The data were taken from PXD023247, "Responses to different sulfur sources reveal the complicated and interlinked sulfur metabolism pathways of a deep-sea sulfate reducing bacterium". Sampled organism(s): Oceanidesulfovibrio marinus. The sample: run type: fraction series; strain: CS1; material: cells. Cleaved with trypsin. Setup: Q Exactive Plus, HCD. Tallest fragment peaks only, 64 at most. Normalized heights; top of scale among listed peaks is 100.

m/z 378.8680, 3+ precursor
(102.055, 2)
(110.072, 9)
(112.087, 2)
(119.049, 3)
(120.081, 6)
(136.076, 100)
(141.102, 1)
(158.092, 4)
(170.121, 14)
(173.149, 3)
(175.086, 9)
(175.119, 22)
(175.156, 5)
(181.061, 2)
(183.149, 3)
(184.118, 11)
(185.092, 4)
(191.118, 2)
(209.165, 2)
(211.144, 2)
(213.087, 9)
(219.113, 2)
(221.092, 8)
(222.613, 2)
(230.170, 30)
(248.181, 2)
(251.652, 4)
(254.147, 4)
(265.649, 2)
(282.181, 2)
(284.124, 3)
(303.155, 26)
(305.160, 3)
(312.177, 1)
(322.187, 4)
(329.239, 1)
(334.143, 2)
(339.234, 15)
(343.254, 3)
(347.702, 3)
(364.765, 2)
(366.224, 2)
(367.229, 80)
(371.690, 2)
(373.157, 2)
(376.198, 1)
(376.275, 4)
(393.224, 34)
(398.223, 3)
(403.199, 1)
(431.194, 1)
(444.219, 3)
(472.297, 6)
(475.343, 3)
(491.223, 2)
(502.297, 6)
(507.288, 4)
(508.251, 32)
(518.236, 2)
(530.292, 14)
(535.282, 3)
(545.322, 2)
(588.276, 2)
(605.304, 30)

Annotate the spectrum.
175.119 → y1
322.187 → y2
393.224 → y3
508.251 → y4
605.304 → y5
303.155 → y5 2+
367.229 → b1
184.118 → b1 2+
530.292 → b2
265.649 → b2 2+
371.690 → b4 2+
158.092 → y1-NH3
305.160 → y2-NH3
376.198 → y3-NH3
491.223 → y4-NH3
588.276 → y5-NH3
339.234 → a1
502.297 → a2
185.092 → internal-PN[+0.9840]-CO
191.118 → internal-AF-CO
213.087 → internal-PN[+0.9840]
219.113 → internal-AF
284.124 → internal-PN[+0.9840]A
431.194 → internal-PN[+0.9840]AF
110.072 → immonium H
112.087 → immonium R-NH3
120.081 → immonium F
136.076 → immonium Y
230.170 → intact tag

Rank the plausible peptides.
[+229.1629]-HYPN[+0.9840]AFR
Reliability: firm, 99%

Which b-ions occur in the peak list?
b1, b2 and b4.

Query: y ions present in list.
y1, y2, y3, y4 and y5.

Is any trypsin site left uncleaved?
None were missed.

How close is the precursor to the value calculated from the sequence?
Calculated m/z 378.8680 implies an error of +0.1 ppm.